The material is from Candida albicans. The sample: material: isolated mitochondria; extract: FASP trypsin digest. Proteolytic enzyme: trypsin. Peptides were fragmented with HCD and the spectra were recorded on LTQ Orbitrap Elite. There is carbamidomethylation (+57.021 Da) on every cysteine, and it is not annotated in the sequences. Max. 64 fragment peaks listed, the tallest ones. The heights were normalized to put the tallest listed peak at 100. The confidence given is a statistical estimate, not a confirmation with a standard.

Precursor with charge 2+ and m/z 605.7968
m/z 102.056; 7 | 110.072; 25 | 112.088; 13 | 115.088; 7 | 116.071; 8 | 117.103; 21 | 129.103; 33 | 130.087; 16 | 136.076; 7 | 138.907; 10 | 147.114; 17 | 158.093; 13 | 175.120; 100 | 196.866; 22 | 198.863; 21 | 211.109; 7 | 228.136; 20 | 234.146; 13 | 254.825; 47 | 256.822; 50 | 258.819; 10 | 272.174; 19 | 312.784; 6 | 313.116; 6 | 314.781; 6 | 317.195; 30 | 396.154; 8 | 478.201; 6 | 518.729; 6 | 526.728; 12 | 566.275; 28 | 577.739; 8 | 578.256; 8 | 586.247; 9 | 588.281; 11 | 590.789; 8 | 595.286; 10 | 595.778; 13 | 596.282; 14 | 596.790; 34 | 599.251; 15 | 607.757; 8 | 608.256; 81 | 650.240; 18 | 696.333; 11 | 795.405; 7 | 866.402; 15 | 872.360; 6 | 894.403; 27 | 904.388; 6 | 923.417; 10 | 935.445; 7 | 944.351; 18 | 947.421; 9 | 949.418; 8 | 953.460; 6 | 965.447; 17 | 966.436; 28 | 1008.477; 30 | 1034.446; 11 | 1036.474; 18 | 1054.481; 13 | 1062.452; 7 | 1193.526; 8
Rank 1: TGEQCIDLFK (prob. 20%); or VQSNSGAVEAAR + a sodium ion in place of a proton (+21.982 Da) (site open) (prob. 15%); or another sequence or form (prob. 65%)
Measured neutral mass: 1209.579 Da
Marked peaks, taking the likeliest candidate:
102.06 Imm-E
129.10 y1-H2O
130.09 y1-NH3
147.11 y1
596.79 prec-H2O++
795.41 y6